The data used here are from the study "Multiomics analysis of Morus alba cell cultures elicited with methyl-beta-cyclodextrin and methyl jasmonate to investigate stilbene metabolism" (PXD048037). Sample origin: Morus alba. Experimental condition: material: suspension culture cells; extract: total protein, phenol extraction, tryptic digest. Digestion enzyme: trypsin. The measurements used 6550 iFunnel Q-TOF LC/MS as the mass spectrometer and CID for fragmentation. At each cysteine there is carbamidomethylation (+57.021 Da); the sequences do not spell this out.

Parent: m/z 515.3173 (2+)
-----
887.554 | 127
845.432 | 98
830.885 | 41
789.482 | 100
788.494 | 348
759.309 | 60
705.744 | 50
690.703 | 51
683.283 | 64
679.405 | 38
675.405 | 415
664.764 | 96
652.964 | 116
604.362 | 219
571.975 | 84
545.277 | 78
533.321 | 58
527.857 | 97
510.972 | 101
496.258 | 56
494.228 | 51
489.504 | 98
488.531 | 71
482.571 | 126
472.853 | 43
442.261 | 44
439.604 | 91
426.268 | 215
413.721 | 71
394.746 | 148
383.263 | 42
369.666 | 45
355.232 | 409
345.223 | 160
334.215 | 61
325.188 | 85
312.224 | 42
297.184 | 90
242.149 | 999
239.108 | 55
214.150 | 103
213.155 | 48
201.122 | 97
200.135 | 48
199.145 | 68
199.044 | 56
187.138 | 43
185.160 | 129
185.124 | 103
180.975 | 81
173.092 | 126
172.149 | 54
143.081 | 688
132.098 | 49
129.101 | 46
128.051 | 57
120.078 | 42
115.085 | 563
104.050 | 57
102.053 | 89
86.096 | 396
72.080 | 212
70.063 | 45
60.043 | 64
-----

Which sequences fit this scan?
(carb)-VVLAASIVSK (prob. 90%)

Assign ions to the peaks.
60.043 -> immonium S; 72.080 -> immonium V; 86.096 -> immonium L/I; 115.085 -> a1; 129.101 -> y1-H2O; 143.081 -> b1; 201.122 -> SI internal; 214.150 -> a2; 242.149 -> b2; 355.232 -> b3; 394.746 -> y8++; 426.268 -> b4; 533.321 -> y5; 604.362 -> y6; 675.405 -> y7; 679.405 -> b7-H2O; 788.494 -> y8; 887.554 -> y9

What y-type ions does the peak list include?
y5, y6, y7, y8 and y9.

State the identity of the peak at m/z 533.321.
The peak at m/z 533.321 is assigned to y5, which represents the last 5 residues (SIVSK), charge 1+.